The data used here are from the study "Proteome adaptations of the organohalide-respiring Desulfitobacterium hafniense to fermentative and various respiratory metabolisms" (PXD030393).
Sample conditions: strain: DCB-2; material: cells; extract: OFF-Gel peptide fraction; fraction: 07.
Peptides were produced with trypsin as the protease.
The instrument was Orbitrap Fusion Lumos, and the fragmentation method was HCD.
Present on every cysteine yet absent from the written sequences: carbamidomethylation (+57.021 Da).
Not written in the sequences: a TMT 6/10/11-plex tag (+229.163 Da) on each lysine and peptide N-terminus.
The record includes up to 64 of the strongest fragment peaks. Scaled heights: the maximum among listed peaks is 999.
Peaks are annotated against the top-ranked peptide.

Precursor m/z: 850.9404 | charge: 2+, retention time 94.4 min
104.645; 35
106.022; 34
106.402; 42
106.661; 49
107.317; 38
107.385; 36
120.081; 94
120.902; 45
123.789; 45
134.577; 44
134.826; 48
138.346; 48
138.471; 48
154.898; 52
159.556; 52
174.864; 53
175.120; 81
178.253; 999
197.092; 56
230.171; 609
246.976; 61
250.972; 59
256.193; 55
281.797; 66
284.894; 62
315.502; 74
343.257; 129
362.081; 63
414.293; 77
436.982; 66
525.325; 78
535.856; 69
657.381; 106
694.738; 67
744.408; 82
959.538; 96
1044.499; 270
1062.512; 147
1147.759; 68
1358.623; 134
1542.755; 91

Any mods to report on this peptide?
No modifications to list.

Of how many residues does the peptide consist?
13 amino acid residues.

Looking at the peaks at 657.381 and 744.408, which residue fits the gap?
That is a gap of 87.027, so it matches serine (S) (residue mass 87.032).

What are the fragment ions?
- 175.120: y1
- 1044.499: y9
- 1358.623: y12
- 343.257: b1
- 414.293: b2
- 657.381: b4
- 744.408: b5
- 1062.512: b8
- 525.325: b3-NH3
- 120.081: immonium F
- 230.171: cleaved tag

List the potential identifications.
IAQDSTCGIFFGR
Reliability: 99%
Alternative assignments: none close

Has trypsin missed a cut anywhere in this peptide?
No site was missed.

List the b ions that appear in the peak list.
b1, b2, b4, b5 and b8.